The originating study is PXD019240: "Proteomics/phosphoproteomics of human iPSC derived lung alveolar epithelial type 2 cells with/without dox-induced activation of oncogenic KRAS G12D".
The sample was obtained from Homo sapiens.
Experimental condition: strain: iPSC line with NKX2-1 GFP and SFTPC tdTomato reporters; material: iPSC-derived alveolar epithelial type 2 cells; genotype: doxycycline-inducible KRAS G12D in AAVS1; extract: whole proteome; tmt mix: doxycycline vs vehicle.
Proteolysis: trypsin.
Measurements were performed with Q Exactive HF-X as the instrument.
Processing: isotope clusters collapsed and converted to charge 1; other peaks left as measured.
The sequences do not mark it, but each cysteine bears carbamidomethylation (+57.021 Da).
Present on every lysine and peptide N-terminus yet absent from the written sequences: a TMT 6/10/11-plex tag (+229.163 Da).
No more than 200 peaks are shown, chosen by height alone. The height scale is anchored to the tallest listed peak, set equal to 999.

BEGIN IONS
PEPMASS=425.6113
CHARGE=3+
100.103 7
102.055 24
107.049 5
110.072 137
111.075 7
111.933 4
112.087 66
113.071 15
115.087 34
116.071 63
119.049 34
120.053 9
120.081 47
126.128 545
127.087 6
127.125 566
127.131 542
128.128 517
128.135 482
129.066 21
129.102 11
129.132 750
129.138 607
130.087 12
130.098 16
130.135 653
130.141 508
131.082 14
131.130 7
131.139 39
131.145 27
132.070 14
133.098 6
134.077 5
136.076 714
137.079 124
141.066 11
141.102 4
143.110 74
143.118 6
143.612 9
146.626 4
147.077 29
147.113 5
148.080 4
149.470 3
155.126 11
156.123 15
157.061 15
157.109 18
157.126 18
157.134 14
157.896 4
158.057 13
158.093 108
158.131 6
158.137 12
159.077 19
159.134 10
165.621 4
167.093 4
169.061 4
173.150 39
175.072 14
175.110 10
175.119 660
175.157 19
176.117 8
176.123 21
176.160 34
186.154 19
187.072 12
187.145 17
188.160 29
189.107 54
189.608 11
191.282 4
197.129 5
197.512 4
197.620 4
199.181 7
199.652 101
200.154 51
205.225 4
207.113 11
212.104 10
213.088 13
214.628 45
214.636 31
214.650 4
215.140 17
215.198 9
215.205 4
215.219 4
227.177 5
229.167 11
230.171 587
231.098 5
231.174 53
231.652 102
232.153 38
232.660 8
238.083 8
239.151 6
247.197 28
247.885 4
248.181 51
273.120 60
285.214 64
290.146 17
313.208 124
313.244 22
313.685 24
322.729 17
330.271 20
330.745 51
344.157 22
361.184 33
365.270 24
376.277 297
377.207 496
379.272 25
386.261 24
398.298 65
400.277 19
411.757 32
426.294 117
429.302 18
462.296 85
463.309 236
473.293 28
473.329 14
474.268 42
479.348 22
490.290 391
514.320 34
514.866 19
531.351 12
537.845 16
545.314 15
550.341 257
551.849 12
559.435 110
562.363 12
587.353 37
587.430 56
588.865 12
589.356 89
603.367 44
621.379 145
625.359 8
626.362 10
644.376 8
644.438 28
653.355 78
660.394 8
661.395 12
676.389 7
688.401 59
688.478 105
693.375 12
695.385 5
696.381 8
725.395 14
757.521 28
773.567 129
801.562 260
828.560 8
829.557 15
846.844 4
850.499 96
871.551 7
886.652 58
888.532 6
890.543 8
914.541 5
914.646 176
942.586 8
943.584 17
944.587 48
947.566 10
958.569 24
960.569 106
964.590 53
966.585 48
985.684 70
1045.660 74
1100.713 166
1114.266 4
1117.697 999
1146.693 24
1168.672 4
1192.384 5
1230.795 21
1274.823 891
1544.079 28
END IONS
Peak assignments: 175.119: y1 | 290.146: y2 | 361.184: y3 | 474.268: y4 | 587.353: y5 | 688.401: y6 | 587.430: b1 | 688.478: b2 | 801.562: b3 | 914.646: b4 | 985.684: b5 | 1100.713: b6 | 157.109: y1-18 | 158.093: y1-17 | 273.120: y2-17 | 344.157: y3-17 | 559.435: a1 | 773.567: a3 | 886.652: a4 | 1274.823: parent | 112.087: imm(R-17) | 230.171: tag ion | 126.128: reporter ion | 127.125: reporter ion | 127.131: reporter ion | 128.128: reporter ion | 128.135: reporter ion | 129.132: reporter ion | 129.138: reporter ion | 130.135: reporter ion | 130.141: reporter ion | 131.139: reporter ion | 131.145: reporter ion | 176.123: y1 M+1 | 231.174: tag ion M+1
Putative peptide: KTLLADR (99%)
Modified residues: only the fixed ones; Precursor error: -0.2 ppm; Share of listed intensity explained: 56%; Cleavages seen: 6 of 6; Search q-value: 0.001; Source protein: Magnesium transporter MRS2 homolog, mitochondrial (MRS2, Q9HD23); Position in protein: 414-420